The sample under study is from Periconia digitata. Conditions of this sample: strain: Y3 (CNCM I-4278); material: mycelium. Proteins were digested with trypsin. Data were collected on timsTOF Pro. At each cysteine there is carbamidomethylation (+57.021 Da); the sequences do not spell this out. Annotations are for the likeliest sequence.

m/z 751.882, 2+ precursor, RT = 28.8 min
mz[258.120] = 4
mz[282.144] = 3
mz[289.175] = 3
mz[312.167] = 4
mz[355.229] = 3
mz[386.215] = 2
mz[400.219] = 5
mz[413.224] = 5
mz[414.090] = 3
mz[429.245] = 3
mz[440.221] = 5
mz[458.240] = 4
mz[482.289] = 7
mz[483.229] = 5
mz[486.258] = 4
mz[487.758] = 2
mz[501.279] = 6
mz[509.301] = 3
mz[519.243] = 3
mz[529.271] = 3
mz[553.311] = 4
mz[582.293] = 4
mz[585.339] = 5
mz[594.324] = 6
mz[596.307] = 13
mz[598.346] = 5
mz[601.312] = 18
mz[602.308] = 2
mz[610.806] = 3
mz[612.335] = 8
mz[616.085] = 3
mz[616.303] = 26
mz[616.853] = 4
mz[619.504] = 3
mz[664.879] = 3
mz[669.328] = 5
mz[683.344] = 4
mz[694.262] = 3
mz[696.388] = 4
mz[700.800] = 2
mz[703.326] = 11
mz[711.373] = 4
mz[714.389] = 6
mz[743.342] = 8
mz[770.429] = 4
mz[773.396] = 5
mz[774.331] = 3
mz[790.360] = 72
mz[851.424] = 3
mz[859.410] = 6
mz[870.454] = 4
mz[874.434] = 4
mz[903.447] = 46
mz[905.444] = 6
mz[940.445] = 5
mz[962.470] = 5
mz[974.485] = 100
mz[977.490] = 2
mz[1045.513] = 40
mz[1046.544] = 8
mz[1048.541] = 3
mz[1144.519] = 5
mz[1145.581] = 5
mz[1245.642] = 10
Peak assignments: 519.243 [y4] | 616.303 [y5 +P] | 703.326 [y6 +S] | 790.360 [y7 +S] | 903.447 [y8 +L] | 974.485 [y9 +A] | 487.758 [y9^2+] | 1045.513 [y10 +A] | 1245.642 [y12 +TV] | 258.120 [b2 +AW] | 458.240 [b4 +TV] | 529.271 [b5 +A] | 440.221 [b4-H2O] | 582.293 [b6-H2O] | 501.279 [a5] | 355.229 [internal VAAL]
Peptide: AWTVAALSSPTENR
Estimated confidence: near certain, 99%
Mods: none; Formula: C65H103N19O22; Theoretical neutral mass: 1501.7525 Da; Share of listed intensity explained: 60%; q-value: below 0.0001; From protein: Glycerol-3-phosphate dehydrogenase (PDIGIT_LOCUS11797, A0A9W4UMG5); Position in protein: 562-575; Species: Periconia digitata; Measured neutral mass: 1501.749 Da; Residues whose order the peaks leave open: A1-W2, T3-V4, T11-R14